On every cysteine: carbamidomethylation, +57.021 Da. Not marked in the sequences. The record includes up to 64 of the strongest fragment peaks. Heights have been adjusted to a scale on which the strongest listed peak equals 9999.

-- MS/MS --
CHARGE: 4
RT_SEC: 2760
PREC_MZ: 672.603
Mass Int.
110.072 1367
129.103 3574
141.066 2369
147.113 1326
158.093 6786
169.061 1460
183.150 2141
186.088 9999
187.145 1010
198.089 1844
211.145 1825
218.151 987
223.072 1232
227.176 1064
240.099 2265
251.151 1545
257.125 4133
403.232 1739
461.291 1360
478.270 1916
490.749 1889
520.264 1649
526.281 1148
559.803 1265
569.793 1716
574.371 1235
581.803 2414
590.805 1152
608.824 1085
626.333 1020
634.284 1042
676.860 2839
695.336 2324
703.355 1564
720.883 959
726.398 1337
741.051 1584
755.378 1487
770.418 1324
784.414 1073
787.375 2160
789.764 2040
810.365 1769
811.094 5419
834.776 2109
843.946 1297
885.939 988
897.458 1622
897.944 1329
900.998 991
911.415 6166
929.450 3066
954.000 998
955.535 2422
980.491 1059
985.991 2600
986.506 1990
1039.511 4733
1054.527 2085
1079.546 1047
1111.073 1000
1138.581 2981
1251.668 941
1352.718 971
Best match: NAAPILHLSGM(ox)DVTIVKTDYEGQAK (99%)
Share of listed intensity explained: 72%
Cleavages seen: 18 of 24
Measured neutral mass: 2686.383 Da
Order not shown by the fragments: N1-A2, P4-I5, G10-D12, Y20-E21, G22-Q23
Assigned peaks:
immonium H 110.072
y1-H2O 129.103
y1 147.113
a2 158.093
b2-NH3 169.061
internal-PI-CO 183.150
b2 186.088
internal-PI 211.145
y2 218.151
internal-IL 227.176
b3-NH3 240.099
internal-LH 251.151
b3 257.125
y4 403.232
internal-PILH 461.291
y9++ 520.264
y10++ 569.793
internal-PILHL 574.371
y11++ 626.333
y12++ 676.860
y6 695.336
y19+++ 703.355
y13++ 726.398
y20+++ 741.051
y7 810.365
y22+++ 811.094
y23+++ 834.776
y16++ 885.939
y17-CH4SO++ 897.458
y8 911.415
y17++ 929.450
y18-CH4SO++ 954.000
y18++ 985.991
y9 1039.511
y19++ 1054.527
y20++ 1111.073
y10 1138.581
y11 1251.668
y12 1352.718

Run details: In terms of species, the sample is from Homo sapiens. Protease: trypsin. Precursors were fragmented using HCD.